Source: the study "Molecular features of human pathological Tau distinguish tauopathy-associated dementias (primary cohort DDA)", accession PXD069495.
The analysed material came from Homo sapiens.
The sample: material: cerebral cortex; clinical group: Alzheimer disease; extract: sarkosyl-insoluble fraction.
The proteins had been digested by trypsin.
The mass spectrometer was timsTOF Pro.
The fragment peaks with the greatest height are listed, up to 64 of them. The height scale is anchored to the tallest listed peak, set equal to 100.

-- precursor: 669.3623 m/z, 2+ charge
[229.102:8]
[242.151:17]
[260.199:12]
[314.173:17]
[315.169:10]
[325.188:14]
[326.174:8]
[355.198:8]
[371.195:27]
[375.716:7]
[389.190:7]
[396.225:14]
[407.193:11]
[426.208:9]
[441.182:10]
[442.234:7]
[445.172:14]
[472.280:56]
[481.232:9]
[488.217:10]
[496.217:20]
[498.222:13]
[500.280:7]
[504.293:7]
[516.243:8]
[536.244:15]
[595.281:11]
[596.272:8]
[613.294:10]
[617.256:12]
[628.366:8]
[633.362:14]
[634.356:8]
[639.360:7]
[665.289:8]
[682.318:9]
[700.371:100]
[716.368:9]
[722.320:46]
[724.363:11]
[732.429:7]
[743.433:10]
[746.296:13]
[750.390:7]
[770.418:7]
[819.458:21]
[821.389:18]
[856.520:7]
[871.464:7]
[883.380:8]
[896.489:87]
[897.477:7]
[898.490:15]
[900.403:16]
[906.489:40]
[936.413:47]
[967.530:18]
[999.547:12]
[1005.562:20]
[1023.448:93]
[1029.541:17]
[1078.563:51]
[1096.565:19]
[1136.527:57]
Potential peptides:
1) LQT(+27.99)APVPMPDLK (90%)
PTMs: formylation on T3
Formula: C60H100N14O18S
Monoisotopic mass: 1336.7061 Da
Cleavages seen: 6 of 11
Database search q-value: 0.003
Protein match: Microtubule-associated protein tau (MAPT, P10636)
Position in protein: 560-571
Taxon: Homo sapiens
Measured neutral mass: 1336.710 Da
Residues the ladder does not order: L1-Q2, P5-V6, P7-M8, P9-D10, L11-K12
Fragment annotation:
m/z 242.151: b2+
m/z 260.199: y2+
m/z 326.174: int(PDL)
m/z 371.195: b3+
m/z 441.182: int(PMPD)
m/z 442.234: b4+
m/z 472.280: y4+
m/z 700.371: y6+
m/z 896.489: y8+
m/z 967.530: y9+
m/z 1078.563: y10-H2O+
m/z 1096.565: y10+